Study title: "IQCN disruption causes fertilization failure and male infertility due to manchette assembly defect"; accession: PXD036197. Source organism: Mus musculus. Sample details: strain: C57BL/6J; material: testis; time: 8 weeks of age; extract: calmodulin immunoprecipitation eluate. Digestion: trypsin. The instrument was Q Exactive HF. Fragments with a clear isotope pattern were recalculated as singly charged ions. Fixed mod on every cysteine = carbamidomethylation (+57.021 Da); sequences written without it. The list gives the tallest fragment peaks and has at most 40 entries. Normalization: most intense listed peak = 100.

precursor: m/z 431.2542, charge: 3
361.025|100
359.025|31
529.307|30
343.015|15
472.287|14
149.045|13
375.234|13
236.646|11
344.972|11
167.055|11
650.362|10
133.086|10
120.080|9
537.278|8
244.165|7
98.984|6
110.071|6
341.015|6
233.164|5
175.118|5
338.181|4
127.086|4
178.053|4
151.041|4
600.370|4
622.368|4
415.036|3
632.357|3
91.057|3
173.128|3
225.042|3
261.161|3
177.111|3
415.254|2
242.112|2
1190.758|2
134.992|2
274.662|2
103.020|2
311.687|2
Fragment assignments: 175.118 is y1 +R | 375.234 is y3 +SL | 472.287 is y4 +P | 236.646 is y4++ | 529.307 is y5 +G | 338.181 is b3 +SLH | 537.278 is b6 +AAG | 650.362 is b7 +L | 173.128 is a2 | 622.368 is a7 | 242.112 is int GPS | 110.071 is imm. H
Peptide call: SLHAAGLLGPSLR (0.99)
Mods: none
Calculated monoisotopic mass: 1290.7408 Da
Precursor error: -0.0 ppm
Cleavages seen: 7 of 12
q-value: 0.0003
Protein match: Espin (Espn, Q9ET47)
Protein's organism: Mus musculus
Neutral mass: 1290.741 Da
Order not shown by the fragments: S1-H3, A4-G6, S11-L12